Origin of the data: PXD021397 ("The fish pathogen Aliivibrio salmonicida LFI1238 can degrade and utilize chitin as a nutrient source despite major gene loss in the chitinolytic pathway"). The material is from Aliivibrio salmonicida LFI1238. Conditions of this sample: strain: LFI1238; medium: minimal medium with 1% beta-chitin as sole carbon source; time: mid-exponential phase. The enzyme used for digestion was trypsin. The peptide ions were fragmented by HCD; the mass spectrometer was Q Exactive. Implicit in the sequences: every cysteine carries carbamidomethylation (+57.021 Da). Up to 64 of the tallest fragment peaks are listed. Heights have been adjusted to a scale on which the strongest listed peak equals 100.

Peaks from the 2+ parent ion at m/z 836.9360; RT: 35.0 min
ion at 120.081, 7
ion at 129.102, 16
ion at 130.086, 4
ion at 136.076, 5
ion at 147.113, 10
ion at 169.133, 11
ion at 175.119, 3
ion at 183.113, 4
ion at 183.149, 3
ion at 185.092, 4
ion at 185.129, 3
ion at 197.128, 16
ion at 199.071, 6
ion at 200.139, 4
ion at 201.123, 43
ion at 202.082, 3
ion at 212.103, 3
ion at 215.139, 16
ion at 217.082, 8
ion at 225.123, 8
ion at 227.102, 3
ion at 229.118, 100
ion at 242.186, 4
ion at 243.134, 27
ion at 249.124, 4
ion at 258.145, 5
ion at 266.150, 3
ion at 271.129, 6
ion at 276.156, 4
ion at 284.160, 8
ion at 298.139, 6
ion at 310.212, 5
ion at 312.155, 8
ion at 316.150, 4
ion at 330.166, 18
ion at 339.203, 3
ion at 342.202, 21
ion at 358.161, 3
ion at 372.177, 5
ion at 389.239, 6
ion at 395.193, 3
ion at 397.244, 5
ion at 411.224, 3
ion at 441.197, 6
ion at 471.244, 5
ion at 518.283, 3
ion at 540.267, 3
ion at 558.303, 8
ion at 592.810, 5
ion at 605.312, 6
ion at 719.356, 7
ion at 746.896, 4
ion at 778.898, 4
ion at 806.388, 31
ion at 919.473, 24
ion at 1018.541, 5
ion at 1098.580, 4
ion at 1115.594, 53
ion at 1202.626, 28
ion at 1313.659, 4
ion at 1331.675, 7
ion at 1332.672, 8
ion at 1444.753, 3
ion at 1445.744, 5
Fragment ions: {"129.10": "y1-H2O+", "130.09": "y1-NH3+", "147.11": "y1+", "169.13": "internal PV-CO", "185.09": "internal SP", "197.13": "internal PV", "199.07": "internal ES-H2O", "201.12": "a2+", "202.08": "internal SN", "215.14": "internal EL-CO", "217.08": "internal ES", "225.12": "internal EL-H2O", "229.12": "b2+", "243.13": "internal EL", "258.15": "y2-H2O+", "266.15": "internal SPV-H2O", "276.16": "y2+", "284.16": "internal SPV", "310.21": "internal PVL", "312.16": "internal LES-H2O", "330.17": "internal LES", "342.20": "b3+", "372.18": "internal ELE", "389.24": "y3+", "397.24": "internal SPVL", "471.24": "b4+", "518.28": "y4+", "540.27": "b5-H2O+", "558.30": "y10++", "592.81": "y11-H2O++", "605.31": "y5+", "719.36": "y6+", "806.39": "y7+", "919.47": "y8+", "1018.54": "y9+", "1115.59": "y10+", "1202.63": "y11+", "1313.66": "y12-H2O+", "1331.68": "y12+", "1332.67": "y12+ M+1", "1444.75": "y13+", "1445.74": "y13+ M+1"}
Sequence: VELESPVLSNSELEK (99%)
PTMs: none
Chemical formula: C72H121N17O28
Intensity explained: 86%
Cleavages seen: 13 of 14
Organism: Aliivibrio salmonicida